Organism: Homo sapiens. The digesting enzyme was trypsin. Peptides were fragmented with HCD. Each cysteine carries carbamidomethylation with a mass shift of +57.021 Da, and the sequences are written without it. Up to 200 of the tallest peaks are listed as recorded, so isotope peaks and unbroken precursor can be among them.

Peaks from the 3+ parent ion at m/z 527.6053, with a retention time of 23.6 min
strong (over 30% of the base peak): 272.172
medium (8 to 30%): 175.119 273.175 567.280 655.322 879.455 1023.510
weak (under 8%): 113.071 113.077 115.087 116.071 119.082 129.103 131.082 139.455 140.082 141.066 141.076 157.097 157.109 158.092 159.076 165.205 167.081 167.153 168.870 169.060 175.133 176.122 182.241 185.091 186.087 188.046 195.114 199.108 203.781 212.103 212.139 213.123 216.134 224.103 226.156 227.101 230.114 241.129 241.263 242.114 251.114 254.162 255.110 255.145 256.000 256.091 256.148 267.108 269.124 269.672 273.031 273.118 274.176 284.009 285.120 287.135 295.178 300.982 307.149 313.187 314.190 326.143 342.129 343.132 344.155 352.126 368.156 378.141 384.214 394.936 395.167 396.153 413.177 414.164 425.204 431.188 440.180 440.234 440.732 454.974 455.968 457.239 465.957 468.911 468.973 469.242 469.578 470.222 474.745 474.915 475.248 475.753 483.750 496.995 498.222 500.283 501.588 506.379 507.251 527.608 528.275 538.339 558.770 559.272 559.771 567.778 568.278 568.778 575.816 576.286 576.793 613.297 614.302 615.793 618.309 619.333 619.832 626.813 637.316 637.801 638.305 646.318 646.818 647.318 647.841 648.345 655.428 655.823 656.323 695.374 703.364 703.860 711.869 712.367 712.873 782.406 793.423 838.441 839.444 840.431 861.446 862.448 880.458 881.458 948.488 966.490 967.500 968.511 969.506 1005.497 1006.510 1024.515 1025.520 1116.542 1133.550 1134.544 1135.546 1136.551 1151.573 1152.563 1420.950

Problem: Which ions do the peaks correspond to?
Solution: 272.172 (y2), 567.280 (int. PKPED), 273.175 (y2 13C), 655.322 (b13^2), 175.119 (y1), 342.129 (int. PED), 655.823 (b13^2 13C), 568.278 (int. PKPED 13C), 141.066 (b2-H2O), 313.187 (int. PSK), 647.841 (y12^2), 838.441 (y7), 159.076 (b2), 269.124 (b3-H2O), 648.345 (y12^2 13C), 646.818 (b13-H2O^2 13C), 646.318 (b13-H2O^2), 131.082 (a2), 255.145 (y2-NH3), 613.297 (y5), 712.367 (y13^2 13C), 413.177 (b5-H2O), 226.156 (int. KP), 711.869 (y13^2), 656.323 (b13^2 13C2), 158.092 (y1-NH3), 254.162 (y2-H2O), 968.511 (b10), 619.333 (y11^2), 414.164 (b5-NH3), 839.444 (y7 13C), 575.816 (y10^2), 538.339 (int. PSKPK), 287.135 (b3), 186.087 (int. QG), 474.915 (y13^3), 314.190 (int. PSK 13C), 431.188 (b5), 344.155 (b4), 273.118 (int. QGS), 216.134 (int. SK), 212.103 (int. TQ-H2O), 230.114 (int. TQ), 224.103 (int. GSP-H2O), 475.248 (y13^3 13C), 619.832 (y11^2 13C), 157.109 (y1-H2O), 712.873 (y13^2 13C2), 185.091 (int. SP), 307.149 (y5^2), 343.132 (int. PED 13C), 647.318 (b13-H2O^2 13C2), 326.143 (b4-H2O), 255.110 (int. QGS-H2O), 157.097 (int. SP-CO), 274.176 (y2 13C2), 199.108 (int. PE-CO), 295.178 (int. PSK-H2O), 614.302 (y5 13C), 470.222 (int. KPED), 256.148 (y2-NH3 13C), 167.081 (int. SP-H2O), 527.608 (parent^3), 227.101 (int. PE), 176.122 (y1 13C), 242.114 (int. GSP)

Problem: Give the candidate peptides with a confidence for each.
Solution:
  GTQGSPSKPKPEDPR: confident, 99%